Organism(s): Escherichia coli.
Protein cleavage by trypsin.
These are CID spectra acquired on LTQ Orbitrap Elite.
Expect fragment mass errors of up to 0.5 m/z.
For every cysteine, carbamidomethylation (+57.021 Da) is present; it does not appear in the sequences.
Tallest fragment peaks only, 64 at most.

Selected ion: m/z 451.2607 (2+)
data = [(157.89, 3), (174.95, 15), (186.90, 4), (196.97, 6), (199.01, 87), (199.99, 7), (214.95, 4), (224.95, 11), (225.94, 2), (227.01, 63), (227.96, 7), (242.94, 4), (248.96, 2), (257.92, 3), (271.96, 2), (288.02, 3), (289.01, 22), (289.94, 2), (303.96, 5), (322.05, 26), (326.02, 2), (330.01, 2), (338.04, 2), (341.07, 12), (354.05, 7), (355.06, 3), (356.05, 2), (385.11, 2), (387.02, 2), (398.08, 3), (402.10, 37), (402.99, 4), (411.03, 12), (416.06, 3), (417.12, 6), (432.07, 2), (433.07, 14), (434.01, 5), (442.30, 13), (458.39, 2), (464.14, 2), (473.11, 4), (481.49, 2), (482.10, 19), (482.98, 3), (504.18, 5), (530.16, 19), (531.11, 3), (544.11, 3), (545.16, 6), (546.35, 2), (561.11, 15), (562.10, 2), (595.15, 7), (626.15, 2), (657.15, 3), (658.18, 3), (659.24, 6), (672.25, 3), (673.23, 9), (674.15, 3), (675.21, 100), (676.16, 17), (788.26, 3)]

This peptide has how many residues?
8 amino acid residues.

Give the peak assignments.
y1	174.95
y2	303.96
y3	417.12
y4	504.18
y5	561.11
y6	675.21
y6++	338.04
y7	788.26
b2	227.01
b3	341.07
b4	398.08
y5-NH3	544.11
y6-H2O	657.15
y6-NH3	658.18
a2	199.01
p-H2O++	442.30
y5 iso1	562.10
y6 iso1	676.16

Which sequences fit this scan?
LINGSIER
ID confidence: 0.99